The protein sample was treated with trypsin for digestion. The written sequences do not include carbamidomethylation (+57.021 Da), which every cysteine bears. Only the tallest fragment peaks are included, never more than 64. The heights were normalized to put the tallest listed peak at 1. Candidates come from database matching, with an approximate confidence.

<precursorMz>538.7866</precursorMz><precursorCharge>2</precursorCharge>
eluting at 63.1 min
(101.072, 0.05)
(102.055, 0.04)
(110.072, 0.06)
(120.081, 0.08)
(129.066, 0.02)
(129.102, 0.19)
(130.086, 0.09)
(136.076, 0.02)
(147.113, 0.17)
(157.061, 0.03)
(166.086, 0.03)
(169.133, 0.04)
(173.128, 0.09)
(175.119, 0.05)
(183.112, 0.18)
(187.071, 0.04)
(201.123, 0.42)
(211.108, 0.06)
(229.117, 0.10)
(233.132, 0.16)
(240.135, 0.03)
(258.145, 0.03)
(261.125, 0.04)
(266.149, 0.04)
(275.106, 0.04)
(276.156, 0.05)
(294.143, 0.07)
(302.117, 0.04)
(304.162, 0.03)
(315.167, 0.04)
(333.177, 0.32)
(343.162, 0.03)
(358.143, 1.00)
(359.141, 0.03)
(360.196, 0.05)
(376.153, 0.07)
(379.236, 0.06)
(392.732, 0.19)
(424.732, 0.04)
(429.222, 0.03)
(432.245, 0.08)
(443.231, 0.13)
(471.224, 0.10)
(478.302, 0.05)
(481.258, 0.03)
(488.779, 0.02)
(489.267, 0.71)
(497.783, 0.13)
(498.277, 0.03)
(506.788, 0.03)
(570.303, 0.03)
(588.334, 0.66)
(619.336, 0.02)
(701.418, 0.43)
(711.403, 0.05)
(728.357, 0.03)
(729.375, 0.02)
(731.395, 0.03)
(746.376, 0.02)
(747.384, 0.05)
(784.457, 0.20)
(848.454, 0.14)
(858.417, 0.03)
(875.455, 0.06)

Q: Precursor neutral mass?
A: Computed: 1075.559 Da. Method: (m/z − 1.00728) × 2.

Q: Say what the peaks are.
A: a1 (102.06) | y1-H2O (129.10) | y1-NH3 (130.09) | y1 (147.11) | internal-GE (187.07) | a2 (201.12) | b2-H2O (211.11) | b2 (229.12) | internal-M[Oxidation]I-CO (233.13) | y2-H2O (258.15) | internal-M[Oxidation]I (261.13) | y2 (276.16) | y3-H2O (315.17) | y3 (333.18) | internal-GVGE (343.16) | b3-H2O (358.14) | internal-VM[Oxidation]I (360.20) | b3 (376.15) | y8-CH4SO++ (392.73) | y8++ (424.73) | y4 (432.25) | b4-H2O (471.22) | y5 (489.27) | precursor-CH4SO++ (506.79) | y6 (588.33) | y7 (701.42) | y8-CH4SO (784.46) | y8 (848.45)

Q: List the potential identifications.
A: EVM[Oxidation]IVGVGEK (confident)

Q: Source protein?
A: ATP synthase F(1) complex subunit gamma, mitochondrial (Atp5f1c, Q91VR2), residues 127 to 136.

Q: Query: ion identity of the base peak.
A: It is b3-H2O at m/z 358.143: the first 3 residues (EVM), charge 1+ after loss of water.

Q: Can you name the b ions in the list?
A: b2 and b3.